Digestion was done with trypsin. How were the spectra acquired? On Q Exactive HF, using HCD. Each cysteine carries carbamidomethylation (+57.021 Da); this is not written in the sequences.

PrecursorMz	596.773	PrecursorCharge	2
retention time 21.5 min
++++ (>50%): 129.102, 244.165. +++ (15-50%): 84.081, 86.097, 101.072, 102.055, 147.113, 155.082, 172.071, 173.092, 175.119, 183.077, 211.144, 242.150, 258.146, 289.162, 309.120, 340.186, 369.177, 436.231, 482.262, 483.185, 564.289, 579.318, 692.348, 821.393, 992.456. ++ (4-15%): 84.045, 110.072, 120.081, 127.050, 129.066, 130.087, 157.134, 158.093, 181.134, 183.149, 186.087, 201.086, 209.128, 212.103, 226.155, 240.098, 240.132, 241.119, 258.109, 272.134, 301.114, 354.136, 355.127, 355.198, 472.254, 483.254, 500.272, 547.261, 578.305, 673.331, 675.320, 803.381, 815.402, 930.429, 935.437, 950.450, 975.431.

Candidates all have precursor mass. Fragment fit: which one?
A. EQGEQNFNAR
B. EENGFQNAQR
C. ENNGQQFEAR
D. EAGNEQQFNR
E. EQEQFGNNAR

D; EAGNEQQFNR. Count the b and y ions that match: 3 for A, 1 for B, 1 for C, 10 for D and 3 for E.

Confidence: near certain, 99%
Explained peaks:
- immonium E-H2O, 84.05
- immonium Q, 101.07
- a1, 102.06
- immonium F, 120.08
- y1-NH3, 158.09
- a2, 173.09
- y1, 175.12
- b2-H2O, 183.08
- b2, 201.09
- b3-H2O, 240.10
- b3, 258.11
- y2-NH3, 272.13
- y2, 289.16
- int(GNE), 301.11
- b4-NH3, 355.13
- y3, 436.23
- b5-H2O, 483.19
- y4-NH3, 547.26
- y4, 564.29
- y5-NH3, 675.32
- y5, 692.35
- y6-H2O, 803.38
- y6, 821.39
- y7, 935.44
- y8-NH3, 975.43
- y8, 992.46